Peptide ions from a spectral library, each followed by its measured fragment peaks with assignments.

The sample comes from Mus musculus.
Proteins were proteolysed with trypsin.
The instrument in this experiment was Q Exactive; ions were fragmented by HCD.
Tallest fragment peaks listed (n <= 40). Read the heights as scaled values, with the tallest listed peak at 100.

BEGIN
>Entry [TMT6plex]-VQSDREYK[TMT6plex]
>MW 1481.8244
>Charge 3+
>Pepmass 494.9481
102.055  9 (imm E)
112.087  9 (imm R-17)
136.076  18 (imm Y)
158.093  16
175.119  61
188.160  9
230.170  100 (whole tag)
248.181  10
301.244  13 (a1)
329.239  22 (b1)
376.276  43 (y1)
393.233  10
412.745  30 (y4^2)
457.298  18 (b2)
539.339  34 (y2)
544.359  9
553.264  30
559.292  8
563.291  26
577.805  11 (y7^2)
595.233  10
627.337  12
655.848  13
659.356  26 (b4)
662.855  19
663.356  46
664.359  57
668.384  16 (y3)
676.383  11
684.305  11
829.336  13
830.332  30
831.440  11
832.340  29
832.506  10
833.449  9
1166.578  9
1168.577  13
1172.591  19
1174.587  12
END
Match confidence: 99%

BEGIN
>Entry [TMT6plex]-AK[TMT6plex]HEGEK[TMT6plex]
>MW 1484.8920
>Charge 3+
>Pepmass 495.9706
110.071  9 (imm H)
156.123  7
158.136  9
159.133  7
173.150  7
176.160  7
188.159  8
230.170  96 (whole tag)
248.180  6
301.208  13 (b1)
315.739  13
329.736  6 (b2^2)
376.276  19 (y1)
384.268  23
398.266  15 (b3^2)
448.789  11
462.787  15 (b4^2)
489.967  7 (precursor-18^3)
505.316  6 (y2)
541.822  9
555.817  7 (b6^2)
562.340  43 (y3)
564.824  20
593.354  11 (y6^2)
628.872  19
655.882  7
656.882  8
664.390  49
664.890  99
665.894  100
691.382  28 (y4)
767.439  7
769.447  6
828.442  24 (y5)
833.471  9
1099.611  7
1169.646  19
1171.647  29
1175.663  36
1177.662  17
END
Match confidence: 99%

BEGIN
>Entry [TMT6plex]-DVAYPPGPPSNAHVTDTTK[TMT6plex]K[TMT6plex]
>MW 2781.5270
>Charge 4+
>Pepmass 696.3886
110.071  11 (imm H)
136.076  25 (imm Y)
155.082  6 (int. PG)
195.113  4 (int. PP)
230.170  26 (whole tag)
248.181  5
252.134  18 (int. PPG)
345.198  14 (b1)
376.276  10 (y1)
416.271  5 (a2)
444.266  22 (b2)
468.319  13 (y4^2)
487.309  7 (a3)
507.232  5 (int. PSNAH)
515.303  84 (b3)
576.357  13 (y6^2)
586.337  4 (y12^3)
618.688  10 (y13^3)
619.023  13 (y13^3 iso1)
625.890  13 (y7^2)
650.372  21 (a4)
674.369  6
677.366  4
678.367  100 (b4)
687.360  10
694.419  17 (y8^2)
702.397  6 (y16^3)
775.422  4 (b5)
830.977  6
879.002  15 (y12^2)
927.530  9 (y13^2)
929.494  17 (b7)
935.628  5 (y4)
956.037  6 (y14^2)
1004.562  6 (y15^2)
1151.704  16 (y6)
1233.683  5
1234.680  5
1235.687  5
1250.774  6 (y7)
END
Match confidence: 99%